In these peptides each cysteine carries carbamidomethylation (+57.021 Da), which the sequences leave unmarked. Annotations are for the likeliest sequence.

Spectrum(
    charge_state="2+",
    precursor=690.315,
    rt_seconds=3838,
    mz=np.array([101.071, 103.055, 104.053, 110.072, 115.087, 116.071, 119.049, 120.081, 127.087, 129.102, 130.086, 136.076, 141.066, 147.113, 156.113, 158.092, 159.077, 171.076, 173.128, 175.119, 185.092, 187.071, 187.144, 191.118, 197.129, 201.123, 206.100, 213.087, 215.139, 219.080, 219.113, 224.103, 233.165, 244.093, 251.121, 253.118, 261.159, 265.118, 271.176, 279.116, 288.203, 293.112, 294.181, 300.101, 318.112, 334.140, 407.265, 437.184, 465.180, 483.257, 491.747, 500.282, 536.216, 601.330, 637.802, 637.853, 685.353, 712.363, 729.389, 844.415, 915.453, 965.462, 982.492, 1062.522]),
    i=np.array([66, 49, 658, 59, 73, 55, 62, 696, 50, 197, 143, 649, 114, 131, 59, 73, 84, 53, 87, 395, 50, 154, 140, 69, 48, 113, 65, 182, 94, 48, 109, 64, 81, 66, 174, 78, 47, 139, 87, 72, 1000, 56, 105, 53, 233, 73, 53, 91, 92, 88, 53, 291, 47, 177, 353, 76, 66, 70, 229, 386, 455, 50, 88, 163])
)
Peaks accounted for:
mz,ion
175.119,y1 +R
288.203,y2 +I
500.282,y4 +PD
601.330,y5 +T
729.389,y6 +Q
844.415,y7 +D
915.453,y8 +A
1062.522,y9 +F
187.071,b2 +AD
318.112,b3 +M
465.180,b4 +F
536.216,b5 +A
158.092,y1-17
271.176,y2-17
483.257,y4-17
712.363,y6-17
300.101,b3-18
159.077,a2
437.184,a4
185.092,int(PD-28)
191.118,int(FA-28)
213.087,int(PD)
219.113,int(FA)
244.093,int(DQ)
251.121,int(MF-28)
279.116,int(MF)
334.140,int(FAD)
101.071,imm. Q
104.053,imm. M
120.081,imm. F
Ranked matches: {"ADMFADQTPDIR": "99%"}
Modifications: none | Elemental formula: C58H90N16O21S | Calculated monoisotopic mass: 1378.6187 Da | Explained intensity: 64% | Backbone bonds with an ion: 9 of 11 | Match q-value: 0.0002 | Precursor neutral mass: 1378.615 Da | Order taken from the database: A1-D2, P9-D10

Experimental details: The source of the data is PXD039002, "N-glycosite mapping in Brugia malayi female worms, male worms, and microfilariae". This sample is of Brugia malayi origin. Sample details: material: microfilariae; time: microfilariae; treatment: PNGase F deglycosylation in 18O water; extract: total tryptic peptides (no enrichment). Proteolysis was carried out with trypsin. The mass spectrometer used was Q Exactive, with HCD as the fragmentation method.